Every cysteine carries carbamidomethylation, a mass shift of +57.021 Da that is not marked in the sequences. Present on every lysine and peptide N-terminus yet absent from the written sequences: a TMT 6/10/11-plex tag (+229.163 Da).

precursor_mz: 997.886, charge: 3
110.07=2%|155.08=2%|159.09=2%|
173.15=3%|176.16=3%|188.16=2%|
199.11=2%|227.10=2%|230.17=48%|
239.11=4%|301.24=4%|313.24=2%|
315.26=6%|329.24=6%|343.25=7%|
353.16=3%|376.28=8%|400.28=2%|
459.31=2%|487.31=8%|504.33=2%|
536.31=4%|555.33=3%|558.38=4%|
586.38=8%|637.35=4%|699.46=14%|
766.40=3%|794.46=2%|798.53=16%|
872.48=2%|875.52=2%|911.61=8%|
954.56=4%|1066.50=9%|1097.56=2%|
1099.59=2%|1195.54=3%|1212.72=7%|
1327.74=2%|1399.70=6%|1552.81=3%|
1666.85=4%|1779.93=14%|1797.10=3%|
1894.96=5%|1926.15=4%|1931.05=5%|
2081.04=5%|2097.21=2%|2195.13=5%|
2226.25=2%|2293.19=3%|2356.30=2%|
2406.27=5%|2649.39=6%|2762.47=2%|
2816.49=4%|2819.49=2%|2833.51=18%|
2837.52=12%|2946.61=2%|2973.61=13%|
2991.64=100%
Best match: LGSVLVLWDINKEGNEETCK (0.99)
Monoisotopic mass: 2990.6355 Da
Intensity explained: 72%
Bonds covered: 18 of 19
Protein's organism: Homo sapiens
Observed mass: 2990.636 Da
Stretches of unproven order: G14-N15
Ions assigned:
376.28,y1
536.31,y2
637.35,y3
766.40,y4
1066.50,y7
1195.54,y8
1552.81,y9
1666.85,y10
1779.93,y11
1894.96,y12
2081.04,y13
1097.56,y14++
2293.19,y15
2406.27,y16
2649.39,y19
343.25,b1
400.28,b2
487.31,b3
586.38,b4
699.46,b5
798.53,b6
911.61,b7
1212.72,b9
1797.10,b12
1926.15,b13
2097.21,b15
2226.25,b16
315.26,a1
459.31,a3
558.38,a4
2991.64,parent
159.09,immonium W
230.17,cleaved tag

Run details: The sample was sourced from Homo sapiens. Sample conditions: material: esophageal biopsy; multiplexed: Barrett's esophagus, paired adjacent normal and non-Barrett's control biopsies. Digestion of the proteins employed trypsin. Data were collected on Q Exactive HF-X. Fragment m/z values are singly charged equivalents where a charge could be assigned, and as recorded otherwise.